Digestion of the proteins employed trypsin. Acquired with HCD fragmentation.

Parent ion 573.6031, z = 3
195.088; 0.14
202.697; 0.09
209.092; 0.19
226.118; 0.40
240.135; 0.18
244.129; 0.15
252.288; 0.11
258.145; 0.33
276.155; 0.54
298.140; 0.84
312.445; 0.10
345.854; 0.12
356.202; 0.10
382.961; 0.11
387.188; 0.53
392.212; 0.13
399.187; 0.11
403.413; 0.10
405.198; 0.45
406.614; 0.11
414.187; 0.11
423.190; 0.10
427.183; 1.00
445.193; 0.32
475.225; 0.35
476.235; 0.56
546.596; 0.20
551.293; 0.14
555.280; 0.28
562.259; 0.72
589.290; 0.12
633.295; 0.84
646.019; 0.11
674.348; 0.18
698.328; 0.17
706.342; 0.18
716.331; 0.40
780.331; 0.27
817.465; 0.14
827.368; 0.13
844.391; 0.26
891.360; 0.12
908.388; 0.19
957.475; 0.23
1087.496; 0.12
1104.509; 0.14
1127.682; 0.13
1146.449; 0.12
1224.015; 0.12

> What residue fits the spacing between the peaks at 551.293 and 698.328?
Gap 147.035: methionine (M) with oxidation, residue mass 147.035.

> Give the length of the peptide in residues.
The peptide has 15 residues.

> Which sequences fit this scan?
DKLGHM[+15.9949]IQM[+15.9949]ASGNER (very high, 99%)

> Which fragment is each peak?
226.118 b2-H2O | 244.129 b2 | 475.225 y4 | 551.293 b5 | 562.259 y5 | 633.295 y6 | 698.328 b6 | 716.331 y7-CH4SO | 780.331 y7 | 844.391 y8-CH4SO | 891.360 y8-NH3 | 908.388 y8 | 957.475 y9-CH4SO | 1104.509 y10-CH4SO

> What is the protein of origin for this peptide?
Riboflavin biosynthesis protein RibBA (ribBA, Q8KC35), residues 396 to 410.

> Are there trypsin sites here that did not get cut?
The number of missed sites is 1: after K2.

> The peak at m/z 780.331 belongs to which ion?
m/z 780.331 is due to y7, that is, the last 7 residues (MASGNER), charge 1+.

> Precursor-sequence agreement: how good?
Using the theoretical m/z of 573.6031, one obtains an error of -0.1 ppm.